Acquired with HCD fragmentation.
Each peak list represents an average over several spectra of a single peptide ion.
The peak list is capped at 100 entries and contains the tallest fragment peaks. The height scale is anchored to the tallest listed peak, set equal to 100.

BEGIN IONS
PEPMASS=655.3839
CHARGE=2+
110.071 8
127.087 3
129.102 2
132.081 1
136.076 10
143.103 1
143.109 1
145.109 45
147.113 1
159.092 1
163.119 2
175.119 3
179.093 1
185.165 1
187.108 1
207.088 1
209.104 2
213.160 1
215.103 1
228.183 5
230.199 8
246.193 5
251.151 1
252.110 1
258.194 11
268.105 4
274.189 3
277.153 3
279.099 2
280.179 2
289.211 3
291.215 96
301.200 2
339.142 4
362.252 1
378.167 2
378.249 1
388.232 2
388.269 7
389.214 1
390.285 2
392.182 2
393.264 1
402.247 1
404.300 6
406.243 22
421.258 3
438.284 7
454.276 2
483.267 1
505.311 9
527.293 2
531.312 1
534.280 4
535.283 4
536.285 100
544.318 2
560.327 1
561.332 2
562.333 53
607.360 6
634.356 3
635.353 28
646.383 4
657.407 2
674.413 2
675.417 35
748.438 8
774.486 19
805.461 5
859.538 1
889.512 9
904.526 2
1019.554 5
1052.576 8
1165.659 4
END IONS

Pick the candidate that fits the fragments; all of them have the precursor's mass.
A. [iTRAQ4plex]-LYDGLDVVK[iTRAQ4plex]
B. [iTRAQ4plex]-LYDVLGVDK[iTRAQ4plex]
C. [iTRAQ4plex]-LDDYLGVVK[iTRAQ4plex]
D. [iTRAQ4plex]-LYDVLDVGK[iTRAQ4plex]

Best fit: B
Counting the matched b and y ions gives 9 for A, 16 for B, 5 for C and 12 for D.

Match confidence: 99%
Assignments: 136.076: imm(Y), 145.109: whole tag, 185.165: VL-CO internal, 187.108: DV-CO internal, 213.160: VL internal, 215.103: DV internal, 230.199: a1, 258.194: b1, 274.189: y1-NH3, 279.099: YD internal, 291.215: y1, 378.167: YDV internal, 388.232: y2-H2O, 389.214: y2-NH3, 393.264: a2, 406.243: y2, 421.258: b2, 505.311: y3, 536.285: b3, 544.318: y4-H2O, 562.333: y4, 607.360: a4, 635.353: b4, 646.383: prec-H2O++, 657.407: y5-H2O, 675.417: y5, 748.438: b5, 774.486: y6, 805.461: b6, 889.512: y7, 904.526: b7, 1019.554: b8, 1052.576: y8